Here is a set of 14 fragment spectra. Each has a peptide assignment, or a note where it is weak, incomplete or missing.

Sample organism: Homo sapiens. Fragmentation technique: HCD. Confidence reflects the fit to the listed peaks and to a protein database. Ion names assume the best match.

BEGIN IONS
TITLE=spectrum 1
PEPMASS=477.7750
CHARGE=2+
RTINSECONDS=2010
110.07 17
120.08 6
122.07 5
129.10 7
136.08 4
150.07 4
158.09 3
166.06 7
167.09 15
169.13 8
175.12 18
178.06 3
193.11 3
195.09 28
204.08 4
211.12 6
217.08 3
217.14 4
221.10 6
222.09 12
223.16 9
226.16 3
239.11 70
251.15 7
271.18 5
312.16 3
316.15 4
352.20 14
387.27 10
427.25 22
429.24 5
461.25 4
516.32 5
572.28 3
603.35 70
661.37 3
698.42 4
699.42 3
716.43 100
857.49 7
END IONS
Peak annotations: 175.12 y1+ +R, 387.27 y3+ +VI, 516.32 y4+ +E, 603.35 y5+ +S, 716.43 y6+ +I, 427.25 y7++ +H, 239.11 b2+ +TH, 352.20 b3+ +I, 158.09 y1-NH3+, 271.18 y2-NH3+, 698.42 y6-H2O+, 221.10 b2-H2O+, 211.12 a2+, 217.08 int SE, 223.16 int HI-CO, 251.15 int HI, 316.15 int SEV, 429.24 int ISEV, 110.07 H immonium
Putative peptide: THISEVIR [99%]
Molecular formula: C41H71N13O13
Observed mass: 953.535 Da

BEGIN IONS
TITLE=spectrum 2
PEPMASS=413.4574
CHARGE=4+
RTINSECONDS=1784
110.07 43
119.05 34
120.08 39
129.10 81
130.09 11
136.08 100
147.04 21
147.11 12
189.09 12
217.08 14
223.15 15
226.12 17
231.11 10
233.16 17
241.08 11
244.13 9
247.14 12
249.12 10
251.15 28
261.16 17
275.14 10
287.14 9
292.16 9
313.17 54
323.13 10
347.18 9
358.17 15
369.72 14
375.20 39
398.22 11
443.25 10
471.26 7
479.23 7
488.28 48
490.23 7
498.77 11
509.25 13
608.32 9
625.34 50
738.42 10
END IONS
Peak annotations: 147.11 y1+ +K, 261.16 y2+ +N, 375.20 y3+ +N, 488.28 y4+ +I, 625.34 y5+ +H, 313.17 y5++, 738.42 y6+ +I, 369.72 y6++, 443.25 y7++ +F, 292.16 b2+ +YK, 129.10 y1-H2O+, 130.09 y1-NH3+, 244.13 y2-NH3+, 358.17 y3-NH3+, 471.26 y4-NH3+, 608.32 y5-NH3+, 498.77 y8-H2O++, 275.14 b2-NH3+, 490.23 b4-H2O+, 189.09 int SE-CO, 217.08 int SE, 223.15 int IH-CO, 251.15 int IH, 398.22 int FIH, 479.23 int HINN, 110.07 H immonium, 120.08 F immonium, 136.08 Y immonium
Putative peptide: YKSEEEFIHINNK [99%]
Molecular formula: C74H111N19O24
Observed mass: 1649.800 Da

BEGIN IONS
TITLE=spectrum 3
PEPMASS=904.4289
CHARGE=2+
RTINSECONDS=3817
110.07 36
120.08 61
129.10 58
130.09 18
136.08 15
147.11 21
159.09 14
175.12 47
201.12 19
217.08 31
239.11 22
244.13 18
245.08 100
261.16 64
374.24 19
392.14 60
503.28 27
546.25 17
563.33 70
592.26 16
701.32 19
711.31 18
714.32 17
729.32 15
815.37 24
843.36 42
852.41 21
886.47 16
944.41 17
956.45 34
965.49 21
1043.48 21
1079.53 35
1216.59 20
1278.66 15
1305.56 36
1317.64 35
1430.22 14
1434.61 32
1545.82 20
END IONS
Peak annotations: 147.11 y1+ +K, 261.16 y2+ +N, 374.24 y3+ +I, 503.28 y4+ +E, 852.41 y7+ +SFD, 965.49 y8+ +L, 1079.53 y9+ +N, 1216.59 y10+ +H, 1317.64 y11+ +T, 245.08 b2+ +DE, 392.14 b3+ +F, 592.26 b5+ +VT, 729.32 b6+ +H, 843.36 b7+ +N, 956.45 b8+ +L, 1043.48 b9+ +S, 1305.56 b11+ +FD, 1434.61 b12+ +E, 129.10 y1-H2O+, 130.09 y1-NH3+, 244.13 y2-NH3+, 711.31 b6-H2O+, 217.08 a2+, 701.32 a6+, 815.37 a7+, 201.12 int VT, 239.11 int TH, 110.07 H immonium, 120.08 F immonium
Putative peptide: DEFVTHNLSFDEINK [99%]
Molecular formula: C80H118N20O28
Observed mass: 1806.843 Da

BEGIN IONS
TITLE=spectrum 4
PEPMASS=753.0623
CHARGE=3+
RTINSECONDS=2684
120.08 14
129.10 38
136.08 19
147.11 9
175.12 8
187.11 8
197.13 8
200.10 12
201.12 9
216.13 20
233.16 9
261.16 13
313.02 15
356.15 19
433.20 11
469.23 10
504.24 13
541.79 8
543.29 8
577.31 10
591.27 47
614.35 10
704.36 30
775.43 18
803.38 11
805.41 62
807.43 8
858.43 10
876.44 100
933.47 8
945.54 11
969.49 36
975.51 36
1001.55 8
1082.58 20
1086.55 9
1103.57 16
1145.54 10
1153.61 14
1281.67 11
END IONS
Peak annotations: 147.11 y1+ +K, 433.20 y4+ +NGD, 504.24 y5+ +A, 591.27 y6+ +S, 704.36 y7+ +I, 805.41 y8+ +T, 876.44 y9+ +A, 975.51 y10+ +V, 1103.57 y11+ +Q, 216.13 b2+ +SK, 614.35 b6+, 969.49 b9+ +PEE, 1082.58 b10+ +I, 541.79 b10++, 1153.61 b11+ +A, 577.31 b11++, 1281.67 b12+ +Q, 129.10 y1-H2O+, 858.43 y9-H2O+, 1086.55 y11-NH3+, 543.29 y11-H2O++, 197.13 int PV, 200.10 int AQ, 201.12 int VT, 356.15 int PEE, 469.23 int PEEI
Putative peptide: SKPVTTPEEIAQVATISANGDK isolated at M+1 [90%]
Molecular formula: C96H162N26O36
Observed mass: 2256.165 Da (M+1 peak)

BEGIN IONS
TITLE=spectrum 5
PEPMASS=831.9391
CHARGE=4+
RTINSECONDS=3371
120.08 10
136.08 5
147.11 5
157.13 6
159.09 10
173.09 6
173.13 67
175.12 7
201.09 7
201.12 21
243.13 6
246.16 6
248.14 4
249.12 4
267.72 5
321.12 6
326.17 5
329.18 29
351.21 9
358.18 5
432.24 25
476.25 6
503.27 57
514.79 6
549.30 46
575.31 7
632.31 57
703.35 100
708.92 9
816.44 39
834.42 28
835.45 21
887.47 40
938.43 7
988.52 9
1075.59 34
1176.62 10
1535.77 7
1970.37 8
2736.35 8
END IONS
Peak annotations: 175.12 y1+ +R, 246.16 y2+ +A, 432.24 y3+ +W, 503.27 y4+ +A, 632.31 y5+ +E, 703.35 y6+ +A, 816.44 y7+ +I, 887.47 y8+ +A, 988.52 y9+ +T, 173.09 int TA, 173.13 int TV-CO, 201.09 int AE, 201.12 int TV, 159.09 W immonium
Putative peptide: [Acetyl]-PTVVPGGDLAKVQRAVC[Carbamidomethyl]MLSNTTAIAEAWAR [90%]
Molecular formula: C144H238N42O44S2
Observed mass: 3323.727 Da

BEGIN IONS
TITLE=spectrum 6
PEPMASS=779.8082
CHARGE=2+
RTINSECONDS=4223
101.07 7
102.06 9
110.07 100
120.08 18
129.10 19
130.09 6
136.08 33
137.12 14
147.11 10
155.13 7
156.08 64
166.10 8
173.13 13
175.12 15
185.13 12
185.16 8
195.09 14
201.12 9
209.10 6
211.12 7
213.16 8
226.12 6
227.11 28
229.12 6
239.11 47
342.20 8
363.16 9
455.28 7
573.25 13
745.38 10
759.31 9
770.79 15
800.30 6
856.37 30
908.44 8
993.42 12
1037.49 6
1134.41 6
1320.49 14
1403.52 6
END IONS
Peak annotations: 156.08 y1+ +H, 227.11 y2+ +A, 573.25 y5+ +SC[Carbamidomethyl]V, 759.31 y7+ +AD, 1134.41 y10+ +MED, 1320.49 y11+ +W, 239.11 b2+ +HT, 800.30 b6+, 1403.52 b12+, 209.10 y2-H2O+, 211.12 a2+, 770.79 precursor-H2O++, 102.06 E immonium, 110.07 H immonium
Putative peptide: HTWMEDADSC[Carbamidomethyl]VAH [99%]
Molecular formula: C64H91N19O23S2
Observed mass: 1557.602 Da

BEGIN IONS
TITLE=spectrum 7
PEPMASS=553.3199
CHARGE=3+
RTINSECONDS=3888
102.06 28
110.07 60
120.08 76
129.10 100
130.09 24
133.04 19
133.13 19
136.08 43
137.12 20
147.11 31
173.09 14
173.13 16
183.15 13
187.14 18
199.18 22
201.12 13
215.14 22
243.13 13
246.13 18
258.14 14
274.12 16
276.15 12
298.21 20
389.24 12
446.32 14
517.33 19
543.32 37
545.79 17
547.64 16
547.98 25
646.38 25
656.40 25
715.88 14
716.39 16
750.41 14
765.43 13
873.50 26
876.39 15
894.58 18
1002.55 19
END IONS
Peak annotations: 147.11 y1+ +K, 276.15 y2+ +E, 389.24 y3+ +I, 517.33 y4+ +K, 646.38 y5+ +E, 873.50 y7+ +NL, 1002.55 y8+ +E, 715.88 y12++, 765.43 y13++ +V, 543.32 b5+, 656.40 b6+ +L, 129.10 y1-H2O+, 130.09 y1-NH3+, 258.14 y2-H2O+, 547.64 precursor-NH3+++, 102.06 E immonium, 547.98 precursor-NH3+++ isotope, 716.39 y12++ isotope
Putative peptide: KVDSLLENLEKIEK [99%]
Molecular formula: C73H128N18O25
Observed mass: 1656.938 Da

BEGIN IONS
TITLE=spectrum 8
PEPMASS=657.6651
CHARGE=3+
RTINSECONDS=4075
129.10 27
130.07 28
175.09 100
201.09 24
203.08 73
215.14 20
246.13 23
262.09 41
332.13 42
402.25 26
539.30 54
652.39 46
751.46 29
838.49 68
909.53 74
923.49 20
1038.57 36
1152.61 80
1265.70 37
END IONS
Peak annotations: 402.25 y3+ +NLR, 539.30 y4+ +H, 652.39 y5+ +L, 751.46 y6+ +V, 838.49 y7+ +S, 909.53 y8+ +A, 1038.57 y9+ +E, 1152.61 y10+ +N, 1265.70 y11+ +L, 203.08 b2+ +MA, 332.13 b3+ +E, 175.09 a2+, 201.09 int AE, 215.14 int LT, 262.09 int TC[Carbamidomethyl]
Putative peptide: MAELTC[Carbamidomethyl]LNEASVLHNLR [99%]
Molecular formula: C82H139N25O27S2
Observed mass: 1969.973 Da

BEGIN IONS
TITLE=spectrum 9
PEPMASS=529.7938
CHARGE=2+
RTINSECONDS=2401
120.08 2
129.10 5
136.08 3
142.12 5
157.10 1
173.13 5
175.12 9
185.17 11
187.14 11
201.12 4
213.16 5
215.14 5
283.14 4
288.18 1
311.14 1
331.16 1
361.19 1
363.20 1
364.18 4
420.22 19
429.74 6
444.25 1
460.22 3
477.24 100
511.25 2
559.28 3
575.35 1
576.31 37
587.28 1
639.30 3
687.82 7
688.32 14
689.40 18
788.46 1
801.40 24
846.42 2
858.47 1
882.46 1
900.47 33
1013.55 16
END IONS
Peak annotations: 175.12 y1+ +R, 363.20 y3+ +ST, 420.22 y4+ +G, 477.24 y5+ +G, 576.31 y6+ +V, 689.40 y7+ +L, 788.46 y8+ +V, 460.22 y5-NH3+, 129.10 int VG-CO, 157.10 int VG, 185.17 int IV-CO, 213.16 int IV
Putative peptide: [Acetyl]-DIVLVGGSTR [50%] or [Acetyl]-DLVLVGGSTR [50%]
Mass alone cannot separate the I and L versions.
Observed mass: 1057.573 Da

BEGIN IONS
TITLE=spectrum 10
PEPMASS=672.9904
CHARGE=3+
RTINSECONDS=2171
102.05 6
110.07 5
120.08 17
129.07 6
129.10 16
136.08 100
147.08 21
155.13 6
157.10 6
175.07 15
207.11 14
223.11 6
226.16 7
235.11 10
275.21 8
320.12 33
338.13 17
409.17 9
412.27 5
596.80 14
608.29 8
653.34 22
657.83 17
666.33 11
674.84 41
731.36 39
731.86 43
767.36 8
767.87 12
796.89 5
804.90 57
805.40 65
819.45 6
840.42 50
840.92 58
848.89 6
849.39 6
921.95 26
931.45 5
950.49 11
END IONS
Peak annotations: 275.21 y2+ +KK, 412.27 y3+ +H, 608.29 y9++, 657.83 y10++ +V, 731.36 y11++ +F, 804.90 y12++ +F, 840.42 y13++ +A, 921.95 y14++ +Y, 175.07 b2+ +SS, 338.13 b3+ +Y, 409.17 b4+ +A, 129.10 y1-H2O+, 320.12 b3-H2O+, 147.08 a2+, 207.11 int YA-CO, 235.11 int YA, 102.05 E immonium, 110.07 H immonium, 120.08 F immonium, 136.08 Y immonium, 731.86 y11++ isotope, 805.40 y12++ isotope, 840.92 y13++ isotope
Putative peptide: SSYAFFVQTC[Carbamidomethyl]REEHKK [99%]
Molecular formula: C89H133N25O27S
Observed mass: 2015.949 Da

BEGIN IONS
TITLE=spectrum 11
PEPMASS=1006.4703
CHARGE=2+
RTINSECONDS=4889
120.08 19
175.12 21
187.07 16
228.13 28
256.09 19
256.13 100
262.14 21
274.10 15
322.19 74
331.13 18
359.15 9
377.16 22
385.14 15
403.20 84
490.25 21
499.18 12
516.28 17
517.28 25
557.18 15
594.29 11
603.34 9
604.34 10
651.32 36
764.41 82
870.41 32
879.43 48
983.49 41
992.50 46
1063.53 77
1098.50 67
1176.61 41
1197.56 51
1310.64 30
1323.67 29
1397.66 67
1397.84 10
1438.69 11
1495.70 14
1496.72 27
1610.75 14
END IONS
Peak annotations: 175.12 y1+ +R, 322.19 y2+ +F, 651.32 y6+, 764.41 y7+ +L, 879.43 y8+ +D, 274.10 b3+ +DGT, 256.09 b3-H2O+, 385.14 b4-H2O+, 499.18 b5-H2O+, 557.18 b6-NH3+, 228.13 int LGG, 120.08 F immonium
Putative peptide: DGTENGDFLALDLGGTNFR [90%]
Molecular formula: C86H130N24O32
Observed mass: 2010.926 Da

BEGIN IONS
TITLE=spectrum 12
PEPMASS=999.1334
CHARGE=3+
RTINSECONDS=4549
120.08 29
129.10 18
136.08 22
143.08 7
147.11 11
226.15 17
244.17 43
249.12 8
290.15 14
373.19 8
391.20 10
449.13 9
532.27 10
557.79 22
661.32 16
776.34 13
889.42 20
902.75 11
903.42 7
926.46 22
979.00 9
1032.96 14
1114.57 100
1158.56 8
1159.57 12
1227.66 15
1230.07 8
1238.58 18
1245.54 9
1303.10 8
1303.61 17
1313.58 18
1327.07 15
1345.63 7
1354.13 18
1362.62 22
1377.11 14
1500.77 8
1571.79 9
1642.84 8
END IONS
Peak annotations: 532.27 y4+, 661.32 y5+ +E, 776.34 y6+ +D, 889.42 y7+ +L, 1114.57 y9+ +PK, 557.79 y9++, 1227.66 y10+ +L, 1500.77 y12+ +C[Carbamidomethyl]L, 1571.79 y13+ +A, 1642.84 y14+ +A, 979.00 y17++ +ADK, 1158.56 y20++ +C[Carbamidomethyl]QA, 1238.58 y21++ +C[Carbamidomethyl], 1303.10 y22++ +E, 902.75 y23+++ +T, 143.08 b2+ +AA, 290.15 b3+ +F, 391.20 b4+ +T, 1230.07 y21-NH3++, 373.19 b4-H2O+, 226.15 int PK, 249.12 int FT, 449.13 int C[Carbamidomethyl]C[Carbamidomethyl]Q, 120.08 F immonium, 1303.61 y22++ isotope
Putative peptide: AAFTEC[Carbamidomethyl]C[Carbamidomethyl]QAADKAAC[Carbamidomethyl]LLPKLDELRDE [99%]
Molecular formula: C125H203N35O44S3
Observed mass: 2994.378 Da

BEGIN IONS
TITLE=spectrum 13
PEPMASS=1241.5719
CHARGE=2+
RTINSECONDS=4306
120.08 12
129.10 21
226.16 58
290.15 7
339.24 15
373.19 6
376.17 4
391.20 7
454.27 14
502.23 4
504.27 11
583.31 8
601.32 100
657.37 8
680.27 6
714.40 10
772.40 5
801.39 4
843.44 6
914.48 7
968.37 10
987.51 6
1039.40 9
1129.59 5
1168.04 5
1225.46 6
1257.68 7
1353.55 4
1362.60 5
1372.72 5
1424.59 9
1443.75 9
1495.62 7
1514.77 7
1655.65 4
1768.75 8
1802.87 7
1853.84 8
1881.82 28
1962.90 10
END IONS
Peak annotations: 376.17 y3+ +LDE, 504.27 y4+ +K, 601.32 y5+ +P, 714.40 y6+ +L, 987.51 y8+ +C[Carbamidomethyl]L, 1129.59 y10+ +AA, 1257.68 y11+ +K, 1372.72 y12+ +D, 1443.75 y13+ +A, 1514.77 y14+ +A, 1802.87 y16+ +C[Carbamidomethyl]Q, 1962.90 y17+ +C[Carbamidomethyl], 290.15 b3+ +AAF, 391.20 b4+ +T, 680.27 b6+ +EC[Carbamidomethyl], 968.37 b8+ +C[Carbamidomethyl]Q, 1039.40 b9+ +A, 1225.46 b11+ +AD, 1353.55 b12+ +K, 1424.59 b13+ +A, 1495.62 b14+ +A, 1655.65 b15+ +C[Carbamidomethyl], 1768.75 b16+ +L, 1881.82 b17+ +L, 1168.04 b21++, 583.31 y5-H2O+, 373.19 b4-H2O+, 502.23 b5-H2O+, 1853.84 a17+, 226.16 int PK, 339.24 int LPK, 454.27 int PKLD, 120.08 F immonium
Putative peptide: AAFTEC[Carbamidomethyl]C[Carbamidomethyl]QAADKAAC[Carbamidomethyl]LLPKLDE [99%]
Molecular formula: C104H168N28O36S3
Observed mass: 2481.129 Da

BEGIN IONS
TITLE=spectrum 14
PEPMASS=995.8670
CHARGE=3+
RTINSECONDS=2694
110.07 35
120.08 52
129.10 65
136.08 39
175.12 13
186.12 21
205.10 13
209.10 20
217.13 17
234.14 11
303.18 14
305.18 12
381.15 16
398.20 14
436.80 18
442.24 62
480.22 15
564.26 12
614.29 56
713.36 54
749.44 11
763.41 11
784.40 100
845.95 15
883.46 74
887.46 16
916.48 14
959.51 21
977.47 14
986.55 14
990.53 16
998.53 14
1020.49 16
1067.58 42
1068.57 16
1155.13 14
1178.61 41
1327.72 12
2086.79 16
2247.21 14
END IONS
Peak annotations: 234.14 y2+ +SK, 305.18 y3+ +A, 442.24 y4+ +H, 614.29 y6+ +GD, 713.36 y7+ +V, 784.40 y8+ +A, 883.46 y9+ +V, 1067.58 y11+ +AL, 209.10 b3++ +KQC[Carbamidomethyl], 564.26 b4+ +F, 845.95 b13++, 959.51 b15++ +VQ, 129.10 y1-H2O+, 1178.61 y12-NH3+, 120.08 b2-H2O++, 110.07 H immonium
Putative peptide: KQC[Carbamidomethyl]FLVLRQQQFNVQALVAVGDHASK isolated at M+1 [90%]
Molecular formula: C132H214N40O37S
Observed mass: 2984.579 Da (M+1 peak)